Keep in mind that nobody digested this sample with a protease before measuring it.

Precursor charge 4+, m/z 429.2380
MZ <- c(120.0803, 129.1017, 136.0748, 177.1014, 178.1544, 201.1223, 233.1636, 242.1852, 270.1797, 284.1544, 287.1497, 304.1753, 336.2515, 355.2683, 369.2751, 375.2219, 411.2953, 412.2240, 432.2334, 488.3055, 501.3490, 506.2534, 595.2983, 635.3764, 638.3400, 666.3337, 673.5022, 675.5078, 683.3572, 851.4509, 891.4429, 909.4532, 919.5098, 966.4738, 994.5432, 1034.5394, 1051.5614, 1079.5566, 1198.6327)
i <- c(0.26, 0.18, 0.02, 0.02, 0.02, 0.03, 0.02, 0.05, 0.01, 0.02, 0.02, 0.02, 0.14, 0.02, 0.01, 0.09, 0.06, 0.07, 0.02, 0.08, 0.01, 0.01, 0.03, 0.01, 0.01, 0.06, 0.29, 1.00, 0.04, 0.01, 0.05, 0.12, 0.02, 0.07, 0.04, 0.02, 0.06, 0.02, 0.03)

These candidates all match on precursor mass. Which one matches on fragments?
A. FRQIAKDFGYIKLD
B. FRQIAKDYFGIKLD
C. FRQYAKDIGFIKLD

C

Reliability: 99%
Peak annotations: 375.2219 is y3, 488.3055 is y4, 635.3764 is y5, 304.1753 is b2, 432.2334 is b3, 595.2983 is b4, 666.3337 is b5, 909.4532 is b7, 1079.5566 is b9, 287.1497 is b2-17, 891.4429 is b7-18, 638.3400 is a5, 1051.5614 is a9, 355.2683 is internal IKL, 120.0803 is imm F, 136.0748 is imm Y